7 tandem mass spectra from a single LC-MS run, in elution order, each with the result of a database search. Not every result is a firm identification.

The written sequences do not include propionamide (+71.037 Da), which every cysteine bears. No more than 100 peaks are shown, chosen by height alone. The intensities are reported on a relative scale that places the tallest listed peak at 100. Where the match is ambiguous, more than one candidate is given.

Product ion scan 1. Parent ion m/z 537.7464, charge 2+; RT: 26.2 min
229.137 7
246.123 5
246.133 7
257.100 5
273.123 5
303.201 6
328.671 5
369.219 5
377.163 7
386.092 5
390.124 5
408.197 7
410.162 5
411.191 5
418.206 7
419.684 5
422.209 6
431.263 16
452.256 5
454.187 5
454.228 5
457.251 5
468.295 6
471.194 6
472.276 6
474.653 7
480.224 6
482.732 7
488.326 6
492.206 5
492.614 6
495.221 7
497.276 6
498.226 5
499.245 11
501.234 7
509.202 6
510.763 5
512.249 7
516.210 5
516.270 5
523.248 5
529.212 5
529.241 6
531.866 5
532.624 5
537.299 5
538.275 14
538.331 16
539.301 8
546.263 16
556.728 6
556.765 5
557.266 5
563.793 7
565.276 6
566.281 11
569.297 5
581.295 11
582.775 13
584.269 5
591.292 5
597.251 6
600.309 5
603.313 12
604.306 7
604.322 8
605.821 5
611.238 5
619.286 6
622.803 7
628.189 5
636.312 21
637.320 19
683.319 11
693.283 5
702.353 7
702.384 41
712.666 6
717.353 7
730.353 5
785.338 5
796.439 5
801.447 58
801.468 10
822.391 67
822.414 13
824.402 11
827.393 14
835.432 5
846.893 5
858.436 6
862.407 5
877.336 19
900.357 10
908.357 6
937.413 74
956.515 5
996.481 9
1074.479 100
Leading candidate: HDWAFQDR
Probability: 0.98
Explained peaks:
273.12: y2-17
418.21: y3
492.21: b4-18
565.28: y4
619.29: y5-17
636.31: y5
785.34: b6
822.39: y6
900.36: b7
937.41: y7
1074.48: precursor

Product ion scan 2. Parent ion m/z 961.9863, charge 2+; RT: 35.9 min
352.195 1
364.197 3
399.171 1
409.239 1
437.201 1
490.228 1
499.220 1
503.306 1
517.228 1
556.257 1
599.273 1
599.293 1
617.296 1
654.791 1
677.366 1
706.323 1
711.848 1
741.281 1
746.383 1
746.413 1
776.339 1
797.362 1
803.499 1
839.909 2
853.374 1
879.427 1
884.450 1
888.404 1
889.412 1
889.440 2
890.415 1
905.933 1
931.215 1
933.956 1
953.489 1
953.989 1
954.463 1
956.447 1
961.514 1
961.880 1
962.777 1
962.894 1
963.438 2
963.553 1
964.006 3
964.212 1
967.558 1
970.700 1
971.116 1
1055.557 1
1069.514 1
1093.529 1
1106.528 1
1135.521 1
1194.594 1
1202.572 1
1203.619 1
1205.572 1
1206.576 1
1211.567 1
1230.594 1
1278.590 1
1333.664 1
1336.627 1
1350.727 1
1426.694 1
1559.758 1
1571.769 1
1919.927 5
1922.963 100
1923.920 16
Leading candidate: unknown

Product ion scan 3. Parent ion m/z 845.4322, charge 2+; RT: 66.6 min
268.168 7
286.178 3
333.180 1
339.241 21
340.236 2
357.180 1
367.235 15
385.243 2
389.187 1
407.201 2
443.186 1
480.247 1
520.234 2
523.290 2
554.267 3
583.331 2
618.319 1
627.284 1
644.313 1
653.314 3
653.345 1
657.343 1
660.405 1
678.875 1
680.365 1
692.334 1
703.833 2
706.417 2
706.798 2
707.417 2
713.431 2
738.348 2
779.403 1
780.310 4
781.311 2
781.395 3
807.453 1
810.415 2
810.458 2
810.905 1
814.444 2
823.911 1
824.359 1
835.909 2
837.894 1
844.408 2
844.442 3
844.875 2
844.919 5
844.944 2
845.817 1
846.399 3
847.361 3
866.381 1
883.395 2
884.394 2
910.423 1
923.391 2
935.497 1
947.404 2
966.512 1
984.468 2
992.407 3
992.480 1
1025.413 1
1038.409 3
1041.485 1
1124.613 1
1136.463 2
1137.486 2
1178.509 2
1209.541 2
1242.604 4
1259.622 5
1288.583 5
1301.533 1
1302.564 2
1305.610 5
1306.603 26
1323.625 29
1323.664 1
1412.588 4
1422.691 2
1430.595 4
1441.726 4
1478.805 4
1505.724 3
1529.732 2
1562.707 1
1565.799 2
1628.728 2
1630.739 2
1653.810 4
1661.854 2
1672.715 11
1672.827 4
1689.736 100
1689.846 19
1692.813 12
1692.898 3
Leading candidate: unidentified

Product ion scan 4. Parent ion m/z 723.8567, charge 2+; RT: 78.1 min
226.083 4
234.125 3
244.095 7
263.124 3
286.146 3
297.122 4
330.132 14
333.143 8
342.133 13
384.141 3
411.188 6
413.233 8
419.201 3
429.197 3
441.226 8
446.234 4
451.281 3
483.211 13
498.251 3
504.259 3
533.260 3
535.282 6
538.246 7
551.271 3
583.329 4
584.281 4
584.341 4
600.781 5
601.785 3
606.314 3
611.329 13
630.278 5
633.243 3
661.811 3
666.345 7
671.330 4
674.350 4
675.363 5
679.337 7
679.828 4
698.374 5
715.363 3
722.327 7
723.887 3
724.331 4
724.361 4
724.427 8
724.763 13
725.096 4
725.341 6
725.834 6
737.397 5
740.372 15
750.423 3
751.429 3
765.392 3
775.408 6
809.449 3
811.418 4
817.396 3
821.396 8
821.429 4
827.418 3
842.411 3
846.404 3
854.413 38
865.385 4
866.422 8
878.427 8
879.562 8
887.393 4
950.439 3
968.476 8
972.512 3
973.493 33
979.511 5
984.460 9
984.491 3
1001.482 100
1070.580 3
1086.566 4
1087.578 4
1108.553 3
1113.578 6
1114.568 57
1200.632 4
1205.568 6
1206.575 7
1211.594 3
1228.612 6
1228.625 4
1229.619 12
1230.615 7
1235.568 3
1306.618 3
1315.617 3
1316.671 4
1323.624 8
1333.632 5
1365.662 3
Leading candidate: unidentified

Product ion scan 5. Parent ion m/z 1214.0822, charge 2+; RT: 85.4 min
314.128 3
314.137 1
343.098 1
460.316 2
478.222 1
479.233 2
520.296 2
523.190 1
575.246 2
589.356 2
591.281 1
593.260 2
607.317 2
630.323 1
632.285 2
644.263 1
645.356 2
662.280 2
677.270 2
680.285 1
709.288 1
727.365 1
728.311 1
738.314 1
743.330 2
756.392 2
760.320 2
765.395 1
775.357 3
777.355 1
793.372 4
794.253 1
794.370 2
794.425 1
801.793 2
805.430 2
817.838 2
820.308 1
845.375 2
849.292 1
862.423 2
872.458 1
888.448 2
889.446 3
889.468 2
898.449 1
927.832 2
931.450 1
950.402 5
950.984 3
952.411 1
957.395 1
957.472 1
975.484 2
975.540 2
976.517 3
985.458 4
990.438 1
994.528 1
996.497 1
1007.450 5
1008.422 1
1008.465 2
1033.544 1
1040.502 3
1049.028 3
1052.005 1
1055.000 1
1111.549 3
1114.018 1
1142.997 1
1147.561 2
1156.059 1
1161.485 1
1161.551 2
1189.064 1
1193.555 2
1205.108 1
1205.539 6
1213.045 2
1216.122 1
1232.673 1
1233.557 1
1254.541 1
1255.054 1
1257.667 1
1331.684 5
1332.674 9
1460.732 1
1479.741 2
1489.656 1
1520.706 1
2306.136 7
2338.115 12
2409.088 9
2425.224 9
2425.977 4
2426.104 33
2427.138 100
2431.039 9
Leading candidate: not identified

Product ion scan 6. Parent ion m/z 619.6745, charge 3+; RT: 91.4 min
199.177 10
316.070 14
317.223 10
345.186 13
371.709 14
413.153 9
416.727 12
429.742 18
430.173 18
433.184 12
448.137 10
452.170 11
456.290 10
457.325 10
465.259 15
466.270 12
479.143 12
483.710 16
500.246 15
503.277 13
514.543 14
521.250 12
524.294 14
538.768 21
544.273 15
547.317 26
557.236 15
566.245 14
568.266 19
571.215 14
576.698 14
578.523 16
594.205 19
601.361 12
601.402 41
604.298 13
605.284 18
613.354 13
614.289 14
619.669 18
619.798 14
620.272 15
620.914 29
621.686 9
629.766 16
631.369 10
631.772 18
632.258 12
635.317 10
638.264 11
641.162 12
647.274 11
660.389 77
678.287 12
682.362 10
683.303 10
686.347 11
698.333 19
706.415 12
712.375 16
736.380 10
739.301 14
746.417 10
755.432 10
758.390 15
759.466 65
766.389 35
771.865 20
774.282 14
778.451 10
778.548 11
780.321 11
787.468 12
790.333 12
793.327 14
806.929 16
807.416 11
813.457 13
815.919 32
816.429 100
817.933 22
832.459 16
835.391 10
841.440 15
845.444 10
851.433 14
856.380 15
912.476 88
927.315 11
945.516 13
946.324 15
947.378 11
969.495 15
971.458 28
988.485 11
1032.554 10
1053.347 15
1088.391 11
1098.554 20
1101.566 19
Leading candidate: SSTPVPSKQSARWQVAK
Probability: 0.30
Explained peaks:
317.22: y3
429.74: y7^2
631.37: y5
787.47: y6
912.48: b9
945.52: y8

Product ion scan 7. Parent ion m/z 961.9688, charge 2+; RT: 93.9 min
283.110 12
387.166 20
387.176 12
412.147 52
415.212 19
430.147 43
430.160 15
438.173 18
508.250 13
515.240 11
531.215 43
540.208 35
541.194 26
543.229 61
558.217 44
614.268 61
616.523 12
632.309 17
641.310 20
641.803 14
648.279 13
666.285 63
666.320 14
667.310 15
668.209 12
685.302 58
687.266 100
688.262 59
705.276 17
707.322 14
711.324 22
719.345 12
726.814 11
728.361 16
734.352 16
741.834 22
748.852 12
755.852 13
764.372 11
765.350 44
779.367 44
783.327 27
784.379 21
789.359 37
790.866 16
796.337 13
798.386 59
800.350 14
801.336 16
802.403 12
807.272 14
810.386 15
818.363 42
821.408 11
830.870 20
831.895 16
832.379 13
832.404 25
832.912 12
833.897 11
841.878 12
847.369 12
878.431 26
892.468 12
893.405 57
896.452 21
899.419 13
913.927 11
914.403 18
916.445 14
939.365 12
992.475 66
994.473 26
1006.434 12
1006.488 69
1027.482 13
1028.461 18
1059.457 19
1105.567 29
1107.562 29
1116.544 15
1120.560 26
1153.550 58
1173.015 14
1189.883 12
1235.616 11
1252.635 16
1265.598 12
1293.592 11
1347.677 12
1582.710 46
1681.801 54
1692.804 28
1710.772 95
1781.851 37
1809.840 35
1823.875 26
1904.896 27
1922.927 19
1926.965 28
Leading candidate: unknown

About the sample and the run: In terms of species, the sample is from Homo sapiens. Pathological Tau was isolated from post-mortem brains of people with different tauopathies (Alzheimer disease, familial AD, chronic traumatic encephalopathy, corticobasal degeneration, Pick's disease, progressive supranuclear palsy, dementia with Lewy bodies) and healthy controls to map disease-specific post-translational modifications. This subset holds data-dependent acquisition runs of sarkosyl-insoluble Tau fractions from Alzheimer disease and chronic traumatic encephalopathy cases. Recorded for this sample: material: cerebral cortex; clinical group: chronic traumatic encephalopathy; extract: sarkosyl-insoluble fraction. Proteins were proteolysed with trypsin. Analysis was carried out on timsTOF Pro.